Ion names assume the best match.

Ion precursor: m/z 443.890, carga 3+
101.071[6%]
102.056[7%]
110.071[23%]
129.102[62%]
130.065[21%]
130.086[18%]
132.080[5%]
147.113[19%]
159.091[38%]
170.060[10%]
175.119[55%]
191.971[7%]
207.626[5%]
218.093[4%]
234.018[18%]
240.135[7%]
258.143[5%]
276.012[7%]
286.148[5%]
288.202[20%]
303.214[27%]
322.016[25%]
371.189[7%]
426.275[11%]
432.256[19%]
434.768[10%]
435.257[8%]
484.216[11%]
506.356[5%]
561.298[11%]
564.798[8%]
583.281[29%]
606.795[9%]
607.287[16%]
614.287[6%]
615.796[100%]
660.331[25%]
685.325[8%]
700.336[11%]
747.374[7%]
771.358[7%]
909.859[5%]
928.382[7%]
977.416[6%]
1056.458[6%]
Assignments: 615.796 y9++, 175.119 y1+, 159.091 imm. W, 583.281 b5+, 303.214 y2+, 432.256 y3+, 607.287 y9-NH3++, 484.216 int(PRDD), 561.298 y4+, 606.795 y9-H2O++, 102.056 imm. E, 240.135 int(EK-H2O), 747.374 y5+, 207.626 y3-H2O++, 258.143 int(EK)
Best candidate: VPRDDWEEKR - firm
PTMs: none | Share of listed intensity explained: 47% | Protein match: Matrin-3 (MATR3, P43243) | Measured neutral mass: 1328.648 Da

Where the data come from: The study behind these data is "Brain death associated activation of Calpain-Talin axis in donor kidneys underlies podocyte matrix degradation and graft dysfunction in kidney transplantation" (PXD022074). Taxonomy: Homo sapiens. Sample conditions: run type: fraction series; material: kidney cortex biopsy, pooled; fraction: gel slice 07. Proteolytic enzyme: trypsin. Source instrument: Q Exactive HF.